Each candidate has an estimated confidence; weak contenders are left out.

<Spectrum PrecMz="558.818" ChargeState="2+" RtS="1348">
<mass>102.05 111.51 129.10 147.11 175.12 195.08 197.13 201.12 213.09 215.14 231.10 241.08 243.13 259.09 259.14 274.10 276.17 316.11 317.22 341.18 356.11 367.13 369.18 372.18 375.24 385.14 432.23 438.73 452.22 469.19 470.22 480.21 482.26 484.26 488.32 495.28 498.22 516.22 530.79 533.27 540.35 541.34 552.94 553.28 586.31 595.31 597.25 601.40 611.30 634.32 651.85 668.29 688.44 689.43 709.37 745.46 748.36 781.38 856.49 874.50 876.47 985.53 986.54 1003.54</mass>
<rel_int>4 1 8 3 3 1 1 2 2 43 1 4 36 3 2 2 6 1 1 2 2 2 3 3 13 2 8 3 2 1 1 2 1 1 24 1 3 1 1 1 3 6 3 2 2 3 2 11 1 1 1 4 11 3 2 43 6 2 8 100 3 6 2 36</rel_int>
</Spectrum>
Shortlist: {"IEEGSIIVTR": "secure"}
Modifications: none; Chemical formula: C48H85N13O17; Monoisotopic mass: 1115.6186 Da; From protein: Large ribosomal subunit protein uL6 (rplF, F0RF07); Residues: 44-53; Neutral mass: 1115.621 Da; Stretches of unproven order: none
Assigned peaks: y(1) (175.12); y(2) (276.17); y(3) (375.24); y(4) (488.32); y(5) (601.40); y(6) (688.44); y(7) (745.46); y(8) (874.50); y(9) (1003.54); b(2) (243.13); b(3) (372.18); y(2)-NH3 (259.14); y(8)-H2O (856.49); y(9)-H2O (985.53); b(5)-H2O (498.22); b(6)-H2O (611.30); a(2) (215.14); SI internal (201.12); EE-CO internal (231.10); EE-H2O internal (241.08); EE internal (259.09); EGS internal (274.10); EEG internal (316.11); imm E (102.05)

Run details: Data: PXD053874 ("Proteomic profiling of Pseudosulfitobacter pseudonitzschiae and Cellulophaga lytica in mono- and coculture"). The study's record names Cellulophaga lytica and Pseudosulfitobacter pseudonitzschiae. The study examines how coculture on agar affects the proteomes of the marine bacteria Pseudosulfitobacter pseudonitzschiae SW and Cellulophaga lytica PlyA2, which interact through microbial hitchhiking. Monocultures of each strain and cocultures were grown on rich marine agar, with four biological replicate plates per condition, and analysed by label-free shotgun proteomics. Sample details: material: cells from agar colonies; medium: RMAR agar (1.2% agar). Enzyme: trypsin. Note that the data were acquired on Orbitrap Exploris 480 with HCD fragmentation.